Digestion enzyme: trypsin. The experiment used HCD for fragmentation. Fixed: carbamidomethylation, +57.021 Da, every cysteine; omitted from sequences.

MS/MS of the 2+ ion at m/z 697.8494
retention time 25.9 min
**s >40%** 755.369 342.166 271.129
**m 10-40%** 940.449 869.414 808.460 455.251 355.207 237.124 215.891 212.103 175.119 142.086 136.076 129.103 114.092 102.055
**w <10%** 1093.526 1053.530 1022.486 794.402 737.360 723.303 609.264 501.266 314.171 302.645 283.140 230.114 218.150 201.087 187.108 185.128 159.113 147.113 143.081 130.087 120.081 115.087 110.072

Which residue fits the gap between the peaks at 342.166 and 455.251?
A gap of 113.085 fits leucine or isoleucine (L/I), residue mass 113.084.

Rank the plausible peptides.
(ac)-VEALANPSTDHAK 0.99

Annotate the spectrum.
imm E	102.055
imm H	110.072
a1	114.092
y1-18	129.103
y1-17	130.087
b1	142.086
y1	147.113
internal AL	185.128
internal EA	201.087
internal NP	212.103
y2	218.150
b2	271.129
internal ANP	283.140
a3	314.171
b3	342.166
y3	355.207
b4	455.251
internal PSTDHA	609.264
y7-18	737.360
y7	755.369
y8	869.414
y9	940.449
b10-18	1022.486
y10	1053.530